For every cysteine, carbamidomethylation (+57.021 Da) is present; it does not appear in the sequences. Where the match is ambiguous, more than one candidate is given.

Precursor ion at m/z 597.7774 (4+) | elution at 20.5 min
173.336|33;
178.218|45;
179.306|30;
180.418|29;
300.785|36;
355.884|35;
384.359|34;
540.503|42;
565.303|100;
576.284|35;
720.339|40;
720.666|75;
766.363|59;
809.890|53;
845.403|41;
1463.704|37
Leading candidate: QTPADGEASGESEPAKGSEEAKGR - 0.60
Fragment assignments: 565.303 y11++, 766.363 y15++, 809.890 y16++, 845.403 y17++, 720.339 y22+++, 540.503 y22++++

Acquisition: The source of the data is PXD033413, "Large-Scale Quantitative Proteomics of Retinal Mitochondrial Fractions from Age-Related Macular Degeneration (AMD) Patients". The origin of the sample is Homo sapiens. Sample conditions: material: retinal pigment epithelium, organelle-enriched fraction; clinical group: early AMD (Minnesota Grading System stage 2). The digestion used trypsin. Mass spectrometer used: Orbitrap Fusion Lumos.